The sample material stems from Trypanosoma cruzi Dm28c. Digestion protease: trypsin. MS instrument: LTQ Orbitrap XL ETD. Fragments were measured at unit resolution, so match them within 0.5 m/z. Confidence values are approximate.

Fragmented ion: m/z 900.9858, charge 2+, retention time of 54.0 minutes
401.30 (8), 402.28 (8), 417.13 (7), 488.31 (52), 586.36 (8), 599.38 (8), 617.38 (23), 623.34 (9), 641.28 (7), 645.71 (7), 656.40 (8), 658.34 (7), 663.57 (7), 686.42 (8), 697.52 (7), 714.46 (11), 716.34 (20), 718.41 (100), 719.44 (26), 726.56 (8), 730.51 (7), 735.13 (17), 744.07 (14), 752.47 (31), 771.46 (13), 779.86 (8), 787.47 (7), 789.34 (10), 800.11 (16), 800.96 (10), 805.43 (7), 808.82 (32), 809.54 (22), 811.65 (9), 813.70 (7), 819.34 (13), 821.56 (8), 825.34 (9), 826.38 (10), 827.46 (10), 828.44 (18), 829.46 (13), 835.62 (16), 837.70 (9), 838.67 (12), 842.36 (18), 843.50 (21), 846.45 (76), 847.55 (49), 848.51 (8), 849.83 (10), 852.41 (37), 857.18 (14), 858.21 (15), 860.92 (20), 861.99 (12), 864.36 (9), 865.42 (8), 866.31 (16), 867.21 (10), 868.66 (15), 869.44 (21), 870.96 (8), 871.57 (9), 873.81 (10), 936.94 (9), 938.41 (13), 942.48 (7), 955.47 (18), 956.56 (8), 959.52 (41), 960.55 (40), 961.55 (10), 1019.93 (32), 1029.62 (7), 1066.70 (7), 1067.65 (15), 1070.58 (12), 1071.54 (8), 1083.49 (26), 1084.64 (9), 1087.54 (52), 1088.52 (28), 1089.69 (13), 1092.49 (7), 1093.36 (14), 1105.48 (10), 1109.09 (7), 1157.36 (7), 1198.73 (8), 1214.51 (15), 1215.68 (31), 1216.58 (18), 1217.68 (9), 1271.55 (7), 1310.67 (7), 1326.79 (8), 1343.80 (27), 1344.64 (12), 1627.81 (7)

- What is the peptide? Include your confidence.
  LALC[Carbamidomethyl]QQQLQTESLLR 0.99

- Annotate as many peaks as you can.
  718.41 y6 | 846.45 y7 | 488.31 y4 | 1087.54 y9 | 847.55 y7 13C | 959.52 y8 | 808.82 y13++ | 1215.68 y10 | 752.47 y12++ | 1088.52 y9 13C | 1343.80 y11 | 1083.49 b9 | 719.44 y6 13C | 617.38 y5 | 1216.58 y10 13C | 842.36 b7 | 828.44 y7-H2O | 955.47 b8 | 938.41 b8-NH3 | 1070.58 y9-NH3 | 1344.64 y11 13C | 714.46 b6 | 1084.64 b9 13C | 825.34 b7-NH3 | 586.36 b5 | 686.42 a6 | 401.30 y3 | 1071.54 y9-NH3 13C | 1198.73 y10-NH3 | 599.38 y5-H2O | 956.56 b8 13C | 942.48 y8-NH3